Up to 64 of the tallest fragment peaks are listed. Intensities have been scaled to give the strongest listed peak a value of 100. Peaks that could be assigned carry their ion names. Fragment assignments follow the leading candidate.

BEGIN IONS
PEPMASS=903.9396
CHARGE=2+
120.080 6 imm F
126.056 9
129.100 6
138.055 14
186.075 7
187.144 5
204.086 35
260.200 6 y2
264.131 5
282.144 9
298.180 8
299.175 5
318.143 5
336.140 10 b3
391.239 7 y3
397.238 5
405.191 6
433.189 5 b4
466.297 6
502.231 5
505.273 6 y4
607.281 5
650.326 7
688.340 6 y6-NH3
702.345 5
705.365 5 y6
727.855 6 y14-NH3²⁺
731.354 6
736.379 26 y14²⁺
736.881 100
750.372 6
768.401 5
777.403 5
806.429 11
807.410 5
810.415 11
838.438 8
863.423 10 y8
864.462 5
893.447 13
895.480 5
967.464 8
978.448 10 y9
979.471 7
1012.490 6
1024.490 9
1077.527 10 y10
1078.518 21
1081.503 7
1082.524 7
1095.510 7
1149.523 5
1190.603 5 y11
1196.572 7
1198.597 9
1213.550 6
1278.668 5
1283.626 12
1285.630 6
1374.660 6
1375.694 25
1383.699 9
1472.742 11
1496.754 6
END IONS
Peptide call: MGFPPSIVDSAAENMIK (prob. 0.99)
Mass error: -2.5 ppm
Matched intensity: 19%
Backbone bonds with an ion: 10 of 16
Species: Sus scrofa
Observed mass: 1805.865 Da

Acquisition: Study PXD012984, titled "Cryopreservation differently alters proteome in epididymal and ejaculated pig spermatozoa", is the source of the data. The sample derives from Sus scrofa domesticus. The study compares the proteome of fresh and frozen-thawed boar spermatozoa taken from the cauda epididymis and from the ejaculate of the same boars, which differ in how well they survive freezing. Four sperm sources (fresh and frozen-thawed, epididymal and ejaculated) were quantified by SWATH with three technical replicates each. Sample details: material: spermatozoa. Proteins were cut into peptides with trypsin. The mass spectrometer used for acquisition was TripleTOF 5600.